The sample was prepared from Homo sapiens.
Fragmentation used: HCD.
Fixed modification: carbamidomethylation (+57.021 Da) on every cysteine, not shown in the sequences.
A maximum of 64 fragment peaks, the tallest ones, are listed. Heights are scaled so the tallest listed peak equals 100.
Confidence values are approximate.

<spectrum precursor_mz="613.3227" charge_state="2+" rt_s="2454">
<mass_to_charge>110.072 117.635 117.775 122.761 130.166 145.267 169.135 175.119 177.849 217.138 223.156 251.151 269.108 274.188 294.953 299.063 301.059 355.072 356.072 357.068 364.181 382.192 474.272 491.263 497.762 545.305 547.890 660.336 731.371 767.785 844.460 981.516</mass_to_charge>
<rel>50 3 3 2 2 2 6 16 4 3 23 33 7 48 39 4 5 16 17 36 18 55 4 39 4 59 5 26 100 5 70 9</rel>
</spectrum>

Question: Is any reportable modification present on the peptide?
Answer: No.

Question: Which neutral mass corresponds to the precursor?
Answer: It comes to 1224.631 Da, via (m/z − 1.00728) × 2.

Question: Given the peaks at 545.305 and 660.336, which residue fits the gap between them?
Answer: The peaks are 115.031 apart, matching aspartate (D) with residue mass 115.027.

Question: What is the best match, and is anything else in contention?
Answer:
1. LMHLADAAEVR [high, 99%]

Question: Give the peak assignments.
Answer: y1 at 175.119, y2 at 274.188, y4 at 474.272, y5 at 545.305, y6 at 660.336, y7 at 731.371, y8 at 844.460, y9 at 981.516, y9++ at 491.263, b3 at 382.192, b3-H2O at 364.181, a2 at 217.138, internal HL-CO at 223.156, internal HL at 251.151, internal MH at 269.108, imm. H at 110.072

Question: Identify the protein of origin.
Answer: Protein lin-54 homolog (LIN54, Q6MZP7), residues 641 to 651.

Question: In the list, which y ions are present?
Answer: y1, y2, y4, y5, y6, y7, y8 and y9.

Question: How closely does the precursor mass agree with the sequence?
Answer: Error +1.9 ppm vs. calculated m/z 613.3215.